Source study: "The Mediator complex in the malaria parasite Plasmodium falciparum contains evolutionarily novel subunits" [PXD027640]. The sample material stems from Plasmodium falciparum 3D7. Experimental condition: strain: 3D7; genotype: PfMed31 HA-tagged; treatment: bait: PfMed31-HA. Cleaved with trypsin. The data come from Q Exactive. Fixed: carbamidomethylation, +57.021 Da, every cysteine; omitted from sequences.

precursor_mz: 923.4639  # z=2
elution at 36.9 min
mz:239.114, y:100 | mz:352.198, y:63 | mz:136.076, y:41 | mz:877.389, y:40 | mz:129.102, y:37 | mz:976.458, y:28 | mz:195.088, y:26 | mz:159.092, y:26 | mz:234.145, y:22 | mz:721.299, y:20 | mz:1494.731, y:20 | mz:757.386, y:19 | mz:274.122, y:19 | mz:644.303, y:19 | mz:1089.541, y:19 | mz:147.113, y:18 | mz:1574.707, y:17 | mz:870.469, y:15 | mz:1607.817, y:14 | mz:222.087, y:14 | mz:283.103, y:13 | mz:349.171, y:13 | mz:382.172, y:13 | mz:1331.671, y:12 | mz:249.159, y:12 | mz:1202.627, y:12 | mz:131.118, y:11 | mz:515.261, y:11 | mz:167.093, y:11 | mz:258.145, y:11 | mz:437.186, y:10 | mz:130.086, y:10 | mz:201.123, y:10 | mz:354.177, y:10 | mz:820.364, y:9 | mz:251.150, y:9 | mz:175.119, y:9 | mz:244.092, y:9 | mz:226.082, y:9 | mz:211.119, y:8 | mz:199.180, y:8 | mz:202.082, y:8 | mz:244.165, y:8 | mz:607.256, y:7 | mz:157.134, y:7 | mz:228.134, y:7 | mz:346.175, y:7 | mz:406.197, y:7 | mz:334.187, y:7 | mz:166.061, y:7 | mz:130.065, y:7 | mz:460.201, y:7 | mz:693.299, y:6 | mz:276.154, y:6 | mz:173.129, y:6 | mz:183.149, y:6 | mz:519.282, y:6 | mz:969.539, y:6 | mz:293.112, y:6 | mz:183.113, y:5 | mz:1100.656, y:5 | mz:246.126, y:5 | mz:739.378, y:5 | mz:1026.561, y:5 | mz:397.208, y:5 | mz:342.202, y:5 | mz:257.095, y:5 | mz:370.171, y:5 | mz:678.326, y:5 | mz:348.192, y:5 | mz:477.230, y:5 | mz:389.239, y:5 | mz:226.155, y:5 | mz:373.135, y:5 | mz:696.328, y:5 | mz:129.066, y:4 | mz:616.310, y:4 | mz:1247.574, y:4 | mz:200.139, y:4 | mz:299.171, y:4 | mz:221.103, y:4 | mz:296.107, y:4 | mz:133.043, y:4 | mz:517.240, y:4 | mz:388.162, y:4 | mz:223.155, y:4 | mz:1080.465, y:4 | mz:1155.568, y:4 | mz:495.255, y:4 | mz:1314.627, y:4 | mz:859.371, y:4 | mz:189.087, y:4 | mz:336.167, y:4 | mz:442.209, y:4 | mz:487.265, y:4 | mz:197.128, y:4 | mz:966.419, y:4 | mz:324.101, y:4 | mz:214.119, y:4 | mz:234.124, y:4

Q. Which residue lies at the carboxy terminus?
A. It is lysine (K).

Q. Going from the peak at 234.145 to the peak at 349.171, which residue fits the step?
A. A difference of 115.026 is observed; it matches aspartate (D), residue mass 115.027.

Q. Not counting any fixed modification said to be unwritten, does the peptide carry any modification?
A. No, none.

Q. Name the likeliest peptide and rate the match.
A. {"THLYELLVGVNEEDSK": "99%"}

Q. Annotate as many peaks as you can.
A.
- b2, 239.114
- b3, 352.198
- imm Y, 136.076
- y8, 877.389
- y1-H2O, 129.102
- y9, 976.458
- y2, 234.145
- y6, 721.299
- y13, 1494.731
- b6, 757.386
- b5, 644.303
- y10, 1089.541
- y1, 147.113
- b7, 870.469
- y14, 1607.817
- y3, 349.171
- y12, 1331.671
- y11, 1202.627
- b4, 515.261
- y1-NH3, 130.086
- y7, 820.364
- internal HL, 251.150
- internal NE, 244.092
- internal NE-H2O, 226.082
- a2, 211.119
- y5, 607.256
- internal LYE, 406.197
- b3-H2O, 334.187
- y4-H2O, 460.201
- internal LYEL, 519.282
- b8, 969.539
- internal YE, 293.112
- b6-H2O, 739.378
- b9, 1026.561
- internal NEE, 373.135
- a5, 616.310
- b2-H2O, 221.103
- internal HL-CO, 223.155
- y8-H2O, 859.371
- a4, 487.265
- internal VN, 214.119

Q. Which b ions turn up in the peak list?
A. b2, b3, b4, b5, b6, b7, b8 and b9.